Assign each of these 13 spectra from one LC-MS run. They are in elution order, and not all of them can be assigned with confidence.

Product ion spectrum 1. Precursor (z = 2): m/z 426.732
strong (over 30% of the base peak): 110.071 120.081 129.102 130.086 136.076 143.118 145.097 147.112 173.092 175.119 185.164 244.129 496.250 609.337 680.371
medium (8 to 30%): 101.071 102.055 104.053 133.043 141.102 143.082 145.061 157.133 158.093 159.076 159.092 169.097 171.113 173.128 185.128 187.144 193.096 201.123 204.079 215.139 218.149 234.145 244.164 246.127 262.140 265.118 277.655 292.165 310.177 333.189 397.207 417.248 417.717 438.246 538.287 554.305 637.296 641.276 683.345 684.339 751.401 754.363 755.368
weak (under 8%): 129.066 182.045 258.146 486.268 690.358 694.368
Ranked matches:
1. TAAIYASR | almost certain, 99%
Formula: C37H61N11O12
Matched intensity: 45%
Bond coverage: 6 of 7
Ion assignments: 136.08 immonium Y, 143.08 internal-AA, 145.10 a2+, 157.13 internal-AI-CO, 158.09 y1-NH3+, 159.08 internal-AS, 173.09 b2+, 175.12 y1+, 185.13 internal-AI, 244.13 b3+, 333.19 y3+, 496.25 y4+, 609.34 y5+, 680.37 y6+, 751.40 y7+

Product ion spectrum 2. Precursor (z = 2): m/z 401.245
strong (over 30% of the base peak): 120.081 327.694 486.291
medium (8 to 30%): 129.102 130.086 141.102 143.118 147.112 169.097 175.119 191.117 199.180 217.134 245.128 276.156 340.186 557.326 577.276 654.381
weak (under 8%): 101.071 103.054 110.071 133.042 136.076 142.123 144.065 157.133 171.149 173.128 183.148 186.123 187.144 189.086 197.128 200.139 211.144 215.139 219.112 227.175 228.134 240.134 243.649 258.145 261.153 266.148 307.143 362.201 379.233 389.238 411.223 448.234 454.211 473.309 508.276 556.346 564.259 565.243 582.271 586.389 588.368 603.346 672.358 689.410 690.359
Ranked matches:
1. KAELVNK | about even, 40%
2. another sequence or form | about even, 60%
Ion assignments: 129.10 y1-H2O+, 130.09 y1-NH3+, 147.11 y1+, 200.14 b2+, 261.15 y2+, 473.31 y4+

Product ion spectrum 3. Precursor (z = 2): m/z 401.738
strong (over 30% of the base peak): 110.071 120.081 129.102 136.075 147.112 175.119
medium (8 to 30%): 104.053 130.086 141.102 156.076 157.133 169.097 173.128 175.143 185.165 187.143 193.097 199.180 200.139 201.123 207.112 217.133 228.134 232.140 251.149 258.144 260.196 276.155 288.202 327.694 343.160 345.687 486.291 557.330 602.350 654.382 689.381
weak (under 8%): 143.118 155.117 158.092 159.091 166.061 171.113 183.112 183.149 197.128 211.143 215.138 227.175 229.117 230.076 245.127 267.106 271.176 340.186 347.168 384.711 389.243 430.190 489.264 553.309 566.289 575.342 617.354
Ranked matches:
1. EVIAELK via the M+1 peak | about even, 50%
2. LSINDIK | less likely, 20%
3. another sequence or form | less likely, 30%
The evidence is split between these peptides.
Ion assignments for the leading candidate: 129.10 y1-H2O+, 130.09 y1-NH3+, 147.11 y1+, 201.12 a2+, 229.12 b2+, 260.20 y2+, 389.24 y3+

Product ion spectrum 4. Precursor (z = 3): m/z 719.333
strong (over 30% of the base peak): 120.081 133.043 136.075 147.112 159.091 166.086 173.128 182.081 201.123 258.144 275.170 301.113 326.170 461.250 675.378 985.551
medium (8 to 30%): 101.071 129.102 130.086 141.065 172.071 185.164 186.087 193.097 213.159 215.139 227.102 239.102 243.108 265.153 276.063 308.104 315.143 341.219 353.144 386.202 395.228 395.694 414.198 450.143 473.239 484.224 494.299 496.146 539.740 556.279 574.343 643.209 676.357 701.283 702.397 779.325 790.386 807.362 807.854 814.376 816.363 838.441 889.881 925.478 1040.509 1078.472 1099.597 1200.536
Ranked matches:
1. HHISTVDC(cam)QPSGPASGM(ox)LVF | more likely than not, 80%
2. another sequence or form | less likely, 20%
Ion assignments: 101.07 immonium Q, 120.08 immonium F, 133.04 immonium C(cam), 166.09 y1+, 265.15 y2+, 395.69 b7++, 539.74 b9++, 790.39 b7+, 807.36 b16-H2O++, 807.85 b16-NH3++, 816.36 b16++, 889.88 b17++, 1078.47 b9+

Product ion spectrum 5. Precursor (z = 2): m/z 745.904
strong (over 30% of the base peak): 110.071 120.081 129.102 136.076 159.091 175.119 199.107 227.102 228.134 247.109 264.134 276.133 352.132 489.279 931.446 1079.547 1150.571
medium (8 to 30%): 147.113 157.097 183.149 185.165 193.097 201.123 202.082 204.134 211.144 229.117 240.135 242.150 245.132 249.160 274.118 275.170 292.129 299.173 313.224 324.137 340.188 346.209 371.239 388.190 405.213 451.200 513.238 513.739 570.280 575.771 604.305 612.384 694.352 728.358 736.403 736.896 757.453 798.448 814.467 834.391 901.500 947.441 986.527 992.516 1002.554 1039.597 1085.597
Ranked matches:
1. VGAIASGQIAEYVGR | highly likely, 90%
Formula: C65H107N19O21
Matched intensity: 24%
Bond coverage: 6 of 14
Ion assignments: 129.10 a2+, 136.08 immonium Y, 157.10 b2+, 175.12 y1+, 228.13 b3+, 242.15 internal-GAI, 299.17 internal-GQI, 694.35 y6+, 736.90 p-H2O++, 992.52 y9+, 1079.55 y10+
Further peaks fit a co-eluting peptide: QYLVENVNALAAGK (2+), giving 147.11 y1+, 204.13 y2+, 275.17 y3+, 292.13 b2+, 346.21 y4+, 405.21 b3+, 986.53 y10+, 1085.60 y11+

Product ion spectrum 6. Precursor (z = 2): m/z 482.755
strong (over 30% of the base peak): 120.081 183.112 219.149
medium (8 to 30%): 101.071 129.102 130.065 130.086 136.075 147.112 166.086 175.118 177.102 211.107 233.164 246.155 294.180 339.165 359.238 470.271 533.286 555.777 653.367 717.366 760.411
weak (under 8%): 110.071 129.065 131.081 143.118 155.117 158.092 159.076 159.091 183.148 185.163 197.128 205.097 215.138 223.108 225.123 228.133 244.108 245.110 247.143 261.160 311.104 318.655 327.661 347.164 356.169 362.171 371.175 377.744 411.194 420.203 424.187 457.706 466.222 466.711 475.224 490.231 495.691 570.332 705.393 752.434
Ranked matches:
1. FVM(ox)YLFK via the M+1 peak | about even, 60%
2. another sequence or form | about even, 40%
Ion assignments: 120.08 immonium F, 129.10 y1-H2O+, 130.09 y1-NH3+, 136.08 immonium Y, 147.11 y1+, 219.15 a2+, 247.14 b2+, 294.18 y2+, 424.19 internal-M(ox)YL, 570.33 y4+, 653.37 y5-CH4SO+, 717.37 y5+, 752.43 y6-CH4SO+

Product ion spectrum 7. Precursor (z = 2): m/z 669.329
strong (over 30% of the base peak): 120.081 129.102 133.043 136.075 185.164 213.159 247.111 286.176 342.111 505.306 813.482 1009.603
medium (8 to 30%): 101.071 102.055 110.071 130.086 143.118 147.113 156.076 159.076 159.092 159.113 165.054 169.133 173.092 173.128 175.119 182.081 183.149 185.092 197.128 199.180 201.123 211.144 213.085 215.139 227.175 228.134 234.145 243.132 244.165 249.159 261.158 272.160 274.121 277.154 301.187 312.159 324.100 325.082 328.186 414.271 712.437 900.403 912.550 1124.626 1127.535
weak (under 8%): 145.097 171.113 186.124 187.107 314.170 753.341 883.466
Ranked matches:
1. TALIGGNGAQIC(cam)Y | highly likely, 85%
2. another sequence or form | less likely, 15%
Formula: C57H92N16O19S
Matched intensity: 20%
Bond coverage: 5 of 12
Ion assignments: 101.07 immonium Q, 133.04 immonium C(cam), 136.08 immonium Y, 145.10 a2+, 173.09 b2+, 182.08 y1+, 286.18 b3+, 324.10 y2-H2O+, 342.11 y2+, 883.47 b10+

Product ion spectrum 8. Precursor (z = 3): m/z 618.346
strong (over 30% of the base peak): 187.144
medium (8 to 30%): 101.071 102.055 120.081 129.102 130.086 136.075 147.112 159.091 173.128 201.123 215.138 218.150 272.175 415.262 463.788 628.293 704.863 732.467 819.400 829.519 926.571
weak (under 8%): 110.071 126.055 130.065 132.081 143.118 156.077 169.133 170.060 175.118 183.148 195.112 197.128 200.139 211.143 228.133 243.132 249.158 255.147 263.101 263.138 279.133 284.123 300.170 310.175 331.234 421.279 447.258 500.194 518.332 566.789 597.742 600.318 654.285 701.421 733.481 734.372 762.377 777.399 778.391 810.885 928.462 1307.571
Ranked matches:
1. WIKPADSEPPPLLVYK | highly likely, 90%
Formula: C90H137N19O23
Matched intensity: 38%
Bond coverage: 6 of 15
Ion assignments: 102.06 immonium E, 129.10 y1-H2O+, 130.09 y1-NH3+, 136.08 immonium Y, 147.11 y1+, 159.09 immonium W, 272.18 a2+, 284.12 internal-PAD, 300.17 b2+, 310.18 y2+, 415.26 y7++, 421.28 internal-PPLL, 463.79 y8++, 518.33 internal-PPPLL, 704.86 y13-NH3++, 732.47 y6+, 829.52 y7+, 926.57 y8+

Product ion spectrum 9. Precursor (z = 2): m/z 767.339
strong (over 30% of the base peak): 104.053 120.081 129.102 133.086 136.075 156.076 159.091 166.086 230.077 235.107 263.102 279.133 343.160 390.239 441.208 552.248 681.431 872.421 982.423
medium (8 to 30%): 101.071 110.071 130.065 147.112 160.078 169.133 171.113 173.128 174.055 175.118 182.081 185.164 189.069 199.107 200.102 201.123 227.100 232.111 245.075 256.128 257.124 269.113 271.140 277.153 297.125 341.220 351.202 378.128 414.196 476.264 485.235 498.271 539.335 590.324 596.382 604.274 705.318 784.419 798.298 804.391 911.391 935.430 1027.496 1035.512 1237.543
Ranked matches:
1. DFDEPGHLAPTGMF | almost certain, 99%
Formula: C69H96N16O22S
Matched intensity: 29%
Bond coverage: 8 of 13
Ion assignments: 104.05 immonium M, 110.07 immonium H, 120.08 immonium F, 166.09 y1+, 235.11 a2+, 256.13 internal-PTG, 263.10 b2+, 297.13 y2+, 378.13 b3+, 552.25 y5+, 798.30 b7+, 911.39 b8+, 982.42 b9+, 1027.50 y10+, 1237.54 b12+

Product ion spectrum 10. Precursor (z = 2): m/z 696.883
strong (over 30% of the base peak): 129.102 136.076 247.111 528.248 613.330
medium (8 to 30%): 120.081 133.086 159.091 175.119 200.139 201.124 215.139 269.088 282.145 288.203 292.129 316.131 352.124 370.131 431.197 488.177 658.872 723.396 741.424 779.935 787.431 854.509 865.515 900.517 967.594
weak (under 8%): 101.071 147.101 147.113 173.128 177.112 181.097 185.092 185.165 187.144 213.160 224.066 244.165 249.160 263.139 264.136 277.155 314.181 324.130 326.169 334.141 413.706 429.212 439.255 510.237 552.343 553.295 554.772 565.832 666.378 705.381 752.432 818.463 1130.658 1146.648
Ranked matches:
1. AKNPLDLLPPSPM | almost certain, 99%
Formula: C63H105N15O18S
Matched intensity: 39%
Bond coverage: 7 of 12
Ion assignments: 200.14 b2+, 247.11 y2+, 264.14 internal-PPS-H2O, 282.15 internal-PPS, 314.18 b3+, 316.13 y3-H2O+, 326.17 internal-PLD, 334.14 y3+, 431.20 y4+, 439.26 internal-PLDL, 510.24 y5-H2O+, 528.25 y5+, 552.34 internal-PLDLL, 752.43 b7+, 865.52 b8+, 1146.65 b11+

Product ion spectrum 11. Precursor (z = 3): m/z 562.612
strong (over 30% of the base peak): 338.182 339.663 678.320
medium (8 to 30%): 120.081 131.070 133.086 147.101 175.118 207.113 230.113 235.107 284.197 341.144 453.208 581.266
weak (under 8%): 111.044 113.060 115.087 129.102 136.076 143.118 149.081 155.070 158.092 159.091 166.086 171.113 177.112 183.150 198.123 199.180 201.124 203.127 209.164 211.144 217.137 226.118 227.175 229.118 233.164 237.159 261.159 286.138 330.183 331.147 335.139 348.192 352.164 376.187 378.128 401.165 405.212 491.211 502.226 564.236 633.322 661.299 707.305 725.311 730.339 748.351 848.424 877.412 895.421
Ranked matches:
1. SFLFDDLGIPQDYR | almost certain, 99%
Formula: C78H112N18O24
Matched intensity: 78%
Bond coverage: 10 of 13
Ion assignments: 120.08 immonium F, 136.08 immonium Y, 143.12 internal-LG-CO, 158.09 y1-NH3+, 171.11 internal-LG, 175.12 y1+, 183.15 internal-IP-CO, 198.12 internal-PQ-CO, 201.12 internal-DL-CO, 207.11 a2+, 211.14 internal-IP, 226.12 internal-PQ, 229.12 internal-DL, 233.16 internal-FL-CO, 235.11 b2+, 261.16 internal-FL, 284.20 internal-LGI, 286.14 internal-DLG, 330.18 b3-H2O+, 331.15 y5-NH3++, 338.18 y2+, 339.66 y5++, 341.14 internal-PQD, 348.19 b3+, 376.19 internal-LFD, 378.13 internal-FDD, 401.17 internal-DDLG, 453.21 y3+, 491.21 internal-LFDD, 564.24 y4-NH3+, 581.27 y4+, 661.30 y5-NH3+, 678.32 y5+, 707.31 b6-H2O+, 725.31 b6+, 848.42 y7+, 877.41 b8-H2O+, 895.42 b8+

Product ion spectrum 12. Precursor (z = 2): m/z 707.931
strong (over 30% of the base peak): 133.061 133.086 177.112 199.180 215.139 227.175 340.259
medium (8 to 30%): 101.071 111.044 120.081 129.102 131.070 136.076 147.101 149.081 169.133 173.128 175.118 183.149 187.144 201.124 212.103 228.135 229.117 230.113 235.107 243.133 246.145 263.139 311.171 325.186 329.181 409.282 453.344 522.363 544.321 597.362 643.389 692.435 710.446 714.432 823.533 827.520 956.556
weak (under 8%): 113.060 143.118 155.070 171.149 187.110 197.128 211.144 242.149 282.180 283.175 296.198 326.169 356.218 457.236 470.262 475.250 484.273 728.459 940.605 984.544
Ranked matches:
1. IILLSTSLVQTLN | almost certain, 99%
Formula: C64H115N15O20
Matched intensity: 40%
Bond coverage: 7 of 12
Ion assignments: 101.07 immonium Q, 133.06 y1+, 199.18 a2+, 227.18 b2+, 228.14 y2-H2O+, 229.12 y2-NH3+, 246.15 y2+, 329.18 y3-H2O+, 340.26 b3+, 453.34 b4+, 457.24 y4-H2O+, 475.25 y4+, 522.36 b5-H2O+, 710.45 b7-H2O+, 728.46 b7+, 823.53 b8-H2O+, 940.61 b9+

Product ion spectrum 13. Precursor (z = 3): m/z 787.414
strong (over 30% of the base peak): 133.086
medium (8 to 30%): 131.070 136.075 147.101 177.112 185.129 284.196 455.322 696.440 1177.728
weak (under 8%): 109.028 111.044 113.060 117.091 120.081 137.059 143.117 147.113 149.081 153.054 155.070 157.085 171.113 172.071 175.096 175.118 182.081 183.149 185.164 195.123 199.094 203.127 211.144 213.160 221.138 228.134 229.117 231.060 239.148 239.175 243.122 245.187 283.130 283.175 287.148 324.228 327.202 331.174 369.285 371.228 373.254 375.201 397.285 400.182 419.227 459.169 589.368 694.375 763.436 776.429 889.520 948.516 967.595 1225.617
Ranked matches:
1. GNIDINPAAGVLNYGQGLFEGLK | about even, 55%
2. another sequence or form | about even, 45%
Ion assignments: 120.08 immonium F, 136.08 immonium Y, 147.11 y1+, 172.07 b2+, 400.18 b4+, 763.44 y7+, 948.52 y9+, 1225.62 y11+

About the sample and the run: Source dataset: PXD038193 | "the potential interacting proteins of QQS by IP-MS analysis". Origin (species): Arabidopsis thaliana. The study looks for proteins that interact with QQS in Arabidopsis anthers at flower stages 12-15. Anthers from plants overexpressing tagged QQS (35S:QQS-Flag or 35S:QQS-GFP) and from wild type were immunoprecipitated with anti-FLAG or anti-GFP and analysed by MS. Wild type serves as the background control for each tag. The sample: material: anthers; time: flower stage 12-15; genotype: wild type; extract: anti-FLAG immunoprecipitation. The digestion used trypsin. Instrument: LTQ, HCD.